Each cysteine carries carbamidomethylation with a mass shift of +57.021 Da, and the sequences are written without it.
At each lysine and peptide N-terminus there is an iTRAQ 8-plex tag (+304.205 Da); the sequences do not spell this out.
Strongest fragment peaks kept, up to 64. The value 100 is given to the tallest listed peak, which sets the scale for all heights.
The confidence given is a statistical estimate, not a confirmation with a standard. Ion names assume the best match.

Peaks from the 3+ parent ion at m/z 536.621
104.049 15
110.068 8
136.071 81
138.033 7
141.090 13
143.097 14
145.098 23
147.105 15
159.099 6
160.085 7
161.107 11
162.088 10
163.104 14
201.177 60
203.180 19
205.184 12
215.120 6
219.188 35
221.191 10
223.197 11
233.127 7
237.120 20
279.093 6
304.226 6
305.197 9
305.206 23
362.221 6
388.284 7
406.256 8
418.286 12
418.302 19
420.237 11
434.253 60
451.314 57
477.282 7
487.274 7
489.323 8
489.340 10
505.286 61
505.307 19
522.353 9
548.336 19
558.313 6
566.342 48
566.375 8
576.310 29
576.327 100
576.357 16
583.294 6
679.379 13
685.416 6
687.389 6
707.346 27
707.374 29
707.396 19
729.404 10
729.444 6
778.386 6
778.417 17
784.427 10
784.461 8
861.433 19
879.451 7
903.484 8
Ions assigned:
451.314 → y1
566.342 → y2
729.404 → y3
434.253 → b1
505.286 → b2
576.327 → b3
879.451 → b6
487.274 → b2-18
558.313 → b3-18
861.433 → b6-18
406.256 → a1
548.336 → a3
Top candidate: EAAMATYDK
Reliability: confident
PTMs: only the fixed ones
Chemical formula: C56[13C]14H114N16[15N]2O22S
Monoisotopic mass: 1606.8486 Da
Matched intensity: 34%
Residues whose order the peaks leave open: M4-T6

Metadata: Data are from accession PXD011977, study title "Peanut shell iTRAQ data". The sample was prepared from Arachis hypogaea. Conditions of this sample: run type: fraction series; material: shell; extract: high-pH reversed-phase peptide fraction; itraq channels: mixed treatment conditions. Proteins were proteolysed with trypsin. Instrument used: TripleTOF 5600.